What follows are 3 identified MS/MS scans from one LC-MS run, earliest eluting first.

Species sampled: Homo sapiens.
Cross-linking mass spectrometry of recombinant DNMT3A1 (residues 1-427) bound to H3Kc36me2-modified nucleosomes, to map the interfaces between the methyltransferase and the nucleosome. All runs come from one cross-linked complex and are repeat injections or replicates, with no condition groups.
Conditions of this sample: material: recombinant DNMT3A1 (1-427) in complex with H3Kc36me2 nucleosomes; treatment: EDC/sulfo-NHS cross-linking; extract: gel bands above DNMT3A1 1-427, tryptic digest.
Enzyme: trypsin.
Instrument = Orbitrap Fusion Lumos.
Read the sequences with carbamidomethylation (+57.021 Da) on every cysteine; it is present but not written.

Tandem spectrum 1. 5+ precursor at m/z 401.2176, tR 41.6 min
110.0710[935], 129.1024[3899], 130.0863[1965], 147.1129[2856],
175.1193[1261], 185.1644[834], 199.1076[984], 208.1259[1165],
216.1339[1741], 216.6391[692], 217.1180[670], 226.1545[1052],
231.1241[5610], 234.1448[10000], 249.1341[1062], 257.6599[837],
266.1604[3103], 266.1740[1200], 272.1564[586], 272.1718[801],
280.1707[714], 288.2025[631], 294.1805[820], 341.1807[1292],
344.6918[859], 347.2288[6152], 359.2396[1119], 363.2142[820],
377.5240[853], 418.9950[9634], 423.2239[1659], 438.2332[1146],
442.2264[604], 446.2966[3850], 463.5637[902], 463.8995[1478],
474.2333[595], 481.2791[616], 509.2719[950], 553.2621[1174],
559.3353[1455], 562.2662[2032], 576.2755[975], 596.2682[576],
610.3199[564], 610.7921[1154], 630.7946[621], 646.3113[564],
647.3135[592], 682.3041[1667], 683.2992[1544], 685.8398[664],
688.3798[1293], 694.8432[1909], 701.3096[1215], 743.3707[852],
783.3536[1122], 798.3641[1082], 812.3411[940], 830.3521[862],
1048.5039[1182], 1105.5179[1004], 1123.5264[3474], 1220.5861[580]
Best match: KHPPVESGDTPKDPAVISK
Est. probability: 99%
Cleavages seen: 12 of 18 | Protein match: DNA (cytosine-5)-methyltransferase 3A (DNMT3A, Q9Y6K1) | Protein positions: 56-74 | Species: Homo sapiens | Stretches of unproven order: K1-H2, P4-V5, S7-D9, P11-D13
Assignments:
110.0710[935] = H immonium, 129.1024[3899] = y1-H2O+, 130.0863[1965] = y1-NH3+, 147.1129[2856] = y1+,
175.1193[1261] = unknown, 185.1644[834] = unknown, 199.1076[984] = internal-TP, 208.1259[1165] = unknown,
216.1339[1741] = y2-H2O+, 216.6391[692] = unknown, 217.1180[670] = y2-NH3+, 226.1545[1052] = internal-PK,
231.1241[5610] = unknown, 234.1448[10000] = y2+, 249.1341[1062] = b2-NH3+, 257.6599[837] = unknown,
266.1604[3103] = b2+, 266.1740[1200] = unknown, 272.1564[586] = unknown, 272.1718[801] = unknown,
280.1707[714] = b5++, 288.2025[631] = unknown, 294.1805[820] = internal-PPV, 341.1807[1292] = internal-PKD,
344.6918[859] = b6++, 347.2288[6152] = y3+, 359.2396[1119] = unknown, 363.2142[820] = b3+,
377.5240[853] = unknown, 418.9950[9634] = unknown, 423.2239[1659] = internal-PPVE, 438.2332[1146] = internal-PKDP,
442.2264[604] = internal-DTPK, 446.2966[3850] = y4+, 463.5637[902] = b13+++, 463.8995[1478] = b13+++ isotope,
474.2333[595] = b9++, 481.2791[616] = unknown, 509.2719[950] = internal-PKDPA, 553.2621[1174] = unknown,
559.3353[1455] = b5+, 562.2662[2032] = unknown, 576.2755[975] = unknown, 596.2682[576] = unknown,
610.3199[564] = unknown, 610.7921[1154] = unknown, 630.7946[621] = unknown, 646.3113[564] = unknown,
647.3135[592] = unknown, 682.3041[1667] = unknown, 683.2992[1544] = unknown, 685.8398[664] = b13-H2O++,
688.3798[1293] = b6+, 694.8432[1909] = b13++, 701.3096[1215] = unknown, 743.3707[852] = b14++,
783.3536[1122] = unknown, 798.3641[1082] = unknown, 812.3411[940] = unknown, 830.3521[862] = unknown,
1048.5039[1182] = b10+, 1105.5179[1004] = unknown, 1123.5264[3474] = unknown, 1220.5861[580] = unknown

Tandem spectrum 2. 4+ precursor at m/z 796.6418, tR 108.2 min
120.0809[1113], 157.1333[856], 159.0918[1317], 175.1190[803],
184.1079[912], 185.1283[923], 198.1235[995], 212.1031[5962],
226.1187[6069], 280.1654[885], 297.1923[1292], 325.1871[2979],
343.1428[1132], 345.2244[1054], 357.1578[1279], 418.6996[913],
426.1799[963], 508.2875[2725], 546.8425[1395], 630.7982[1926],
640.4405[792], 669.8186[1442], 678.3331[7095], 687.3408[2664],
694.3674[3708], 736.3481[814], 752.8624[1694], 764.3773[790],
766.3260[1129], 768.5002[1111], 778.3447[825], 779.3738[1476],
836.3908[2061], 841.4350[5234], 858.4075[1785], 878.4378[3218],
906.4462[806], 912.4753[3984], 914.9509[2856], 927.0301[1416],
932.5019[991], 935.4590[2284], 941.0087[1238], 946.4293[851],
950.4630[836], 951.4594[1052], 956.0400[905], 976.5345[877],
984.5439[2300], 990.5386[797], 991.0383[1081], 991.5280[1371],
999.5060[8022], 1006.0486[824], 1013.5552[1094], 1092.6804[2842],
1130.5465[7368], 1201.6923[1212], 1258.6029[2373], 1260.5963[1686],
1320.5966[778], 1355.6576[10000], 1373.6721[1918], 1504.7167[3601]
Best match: IAATM[Oxidation]ENAQKGEIMPNIPQMSAFWYAVR
Est. probability: 99%
Cleavages seen: 16 of 27 | Protein match: Maltose/maltodextrin-binding periplasmic protein (malE, P0AEX9) | Protein positions: 343-370 | Species: Escherichia coli | Stretches of unproven order: I1-A2, A3-Q9, K10-E12, P15-N16, A26-V27
Assignments:
120.0809[1113] = F immonium, 157.1333[856] = a2+, 159.0918[1317] = W immonium, 175.1190[803] = y1+,
184.1079[912] = internal-PN-CO, 185.1283[923] = b2+, 198.1235[995] = internal-PQ-CO, 212.1031[5962] = internal-PN,
226.1187[6069] = internal-PQ, 280.1654[885] = unknown, 297.1923[1292] = unknown, 325.1871[2979] = internal-PNI,
343.1428[1132] = internal-MPN, 345.2244[1054] = y3+, 357.1578[1279] = internal-PQM, 418.6996[913] = unknown,
426.1799[963] = unknown, 508.2875[2725] = y4+, 546.8425[1395] = unknown, 630.7982[1926] = b12++,
640.4405[792] = unknown, 669.8186[1442] = y11-NH3++, 678.3331[7095] = y11++, 687.3408[2664] = b13++,
694.3674[3708] = y5+, 736.3481[814] = unknown, 752.8624[1694] = b14++, 764.3773[790] = unknown,
766.3260[1129] = unknown, 768.5002[1111] = unknown, 778.3447[825] = unknown, 779.3738[1476] = unknown,
836.3908[2061] = unknown, 841.4350[5234] = y6+, 858.4075[1785] = b16++, 878.4378[3218] = unknown,
906.4462[806] = unknown, 912.4753[3984] = y7+, 914.9509[2856] = b17++, 927.0301[1416] = unknown,
932.5019[991] = unknown, 935.4590[2284] = unknown, 941.0087[1238] = unknown, 946.4293[851] = b9+,
950.4630[836] = unknown, 951.4594[1052] = unknown, 956.0400[905] = unknown, 976.5345[877] = unknown,
984.5439[2300] = unknown, 990.5386[797] = unknown, 991.0383[1081] = unknown, 991.5280[1371] = unknown,
999.5060[8022] = y8+, 1006.0486[824] = unknown, 1013.5552[1094] = unknown, 1092.6804[2842] = unknown,
1130.5465[7368] = y9+, 1201.6923[1212] = unknown, 1258.6029[2373] = y10+, 1260.5963[1686] = b12+,
1320.5966[778] = unknown, 1355.6576[10000] = y11+, 1373.6721[1918] = b13+, 1504.7167[3601] = b14+

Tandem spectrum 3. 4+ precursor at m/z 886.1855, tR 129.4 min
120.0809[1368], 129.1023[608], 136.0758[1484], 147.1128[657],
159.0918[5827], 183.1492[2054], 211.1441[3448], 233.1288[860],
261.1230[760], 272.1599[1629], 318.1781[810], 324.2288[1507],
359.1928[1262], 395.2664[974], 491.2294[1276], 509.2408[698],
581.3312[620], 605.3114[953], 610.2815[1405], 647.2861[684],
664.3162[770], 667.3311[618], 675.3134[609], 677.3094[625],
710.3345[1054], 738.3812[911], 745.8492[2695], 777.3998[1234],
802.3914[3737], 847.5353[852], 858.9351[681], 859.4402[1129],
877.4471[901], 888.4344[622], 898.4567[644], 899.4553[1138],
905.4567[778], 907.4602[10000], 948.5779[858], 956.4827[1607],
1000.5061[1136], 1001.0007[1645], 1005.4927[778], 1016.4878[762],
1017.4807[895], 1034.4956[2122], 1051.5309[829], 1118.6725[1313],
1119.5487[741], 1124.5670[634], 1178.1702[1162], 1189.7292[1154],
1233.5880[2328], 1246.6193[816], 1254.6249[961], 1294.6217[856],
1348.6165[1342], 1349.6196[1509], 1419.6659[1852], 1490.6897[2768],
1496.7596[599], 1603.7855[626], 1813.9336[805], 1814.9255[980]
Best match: SALMFNLQEPYFTWPLIAADGGYAFKYENGK
Est. probability: 99%
Cleavages seen: 20 of 30 | Protein match: Maltose/maltodextrin-binding periplasmic protein (malE, P0AEX9) | Protein positions: 171-201 | Species: Escherichia coli | Stretches of unproven order: S1-L3, M4-N6, P10-Y11, F12-T13, A24-F25, Y27-E28, N29-G30
Assignments:
120.0809[1368] = F immonium, 129.1023[608] = y1-H2O+, 136.0758[1484] = Y immonium, 147.1128[657] = y1+,
159.0918[5827] = W immonium, 183.1492[2054] = internal-PL-CO, 211.1441[3448] = internal-PL, 233.1288[860] = internal-PY-CO,
261.1230[760] = internal-PY, 272.1599[1629] = b3+, 318.1781[810] = y3+, 324.2288[1507] = internal-PLI,
359.1928[1262] = unknown, 395.2664[974] = internal-PLIA, 491.2294[1276] = unknown, 509.2408[698] = internal-PYFT,
581.3312[620] = internal-PLIAAD, 605.3114[953] = y17+++, 610.2815[1405] = y5+, 647.2861[684] = b6-NH3+,
664.3162[770] = b6+, 667.3311[618] = y18+++, 675.3134[609] = unknown, 677.3094[625] = unknown,
710.3345[1054] = y13++, 738.3812[911] = y6+, 745.8492[2695] = y14++, 777.3998[1234] = b7+,
802.3914[3737] = y15++, 847.5353[852] = unknown, 858.9351[681] = y16++, 859.4402[1129] = y16++ isotope,
877.4471[901] = unknown, 888.4344[622] = b8-NH3+, 898.4567[644] = y17-H2O++, 899.4553[1138] = unknown,
905.4567[778] = b8+, 907.4602[10000] = y17++, 948.5779[858] = unknown, 956.4827[1607] = y8+,
1000.5061[1136] = y18++, 1001.0007[1645] = y18++ isotope, 1005.4927[778] = unknown, 1016.4878[762] = b9-H2O+,
1017.4807[895] = b9-NH3+, 1034.4956[2122] = b9+, 1051.5309[829] = unknown, 1118.6725[1313] = unknown,
1119.5487[741] = y9+, 1124.5670[634] = y20++, 1178.1702[1162] = unknown, 1189.7292[1154] = unknown,
1233.5880[2328] = y11+, 1246.6193[816] = unknown, 1254.6249[961] = y22++, 1294.6217[856] = b11+,
1348.6165[1342] = y12+, 1349.6196[1509] = y12+ isotope, 1419.6659[1852] = y13+, 1490.6897[2768] = y14+,
1496.7596[599] = unknown, 1603.7855[626] = y15+, 1813.9336[805] = y17+, 1814.9255[980] = y17+ isotope